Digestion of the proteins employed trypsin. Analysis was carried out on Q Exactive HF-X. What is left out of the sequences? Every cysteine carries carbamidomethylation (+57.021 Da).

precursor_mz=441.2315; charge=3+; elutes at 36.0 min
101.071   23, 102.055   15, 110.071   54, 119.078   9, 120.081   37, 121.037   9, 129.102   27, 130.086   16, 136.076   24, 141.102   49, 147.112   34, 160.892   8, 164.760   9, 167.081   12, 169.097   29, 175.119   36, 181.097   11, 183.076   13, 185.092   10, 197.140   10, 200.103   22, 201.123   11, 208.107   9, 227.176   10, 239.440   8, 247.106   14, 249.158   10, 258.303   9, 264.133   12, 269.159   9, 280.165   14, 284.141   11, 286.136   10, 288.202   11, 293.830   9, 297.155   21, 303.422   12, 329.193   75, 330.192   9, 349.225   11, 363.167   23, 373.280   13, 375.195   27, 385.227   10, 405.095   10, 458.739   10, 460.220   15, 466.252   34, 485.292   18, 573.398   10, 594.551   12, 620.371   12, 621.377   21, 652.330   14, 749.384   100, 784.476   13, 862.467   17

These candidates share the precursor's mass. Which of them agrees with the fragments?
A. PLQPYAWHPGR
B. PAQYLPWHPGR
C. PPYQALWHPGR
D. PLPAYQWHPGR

Candidate B.

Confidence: 99%
Marked peaks: 175.119 = y1 | 329.193 = y3 | 466.252 = y4 | 652.330 = y5 | 749.384 = y6 | 375.195 = y6++ | 862.467 = y7 | 169.097 = b2 | 297.155 = b3 | 460.220 = b4 | 141.102 = a2 | 269.159 = a3 | 200.103 = internal AQ | 284.141 = internal PW | 363.167 = internal AQY | 101.071 = Imm-Q | 110.071 = Imm-H | 136.076 = Imm-Y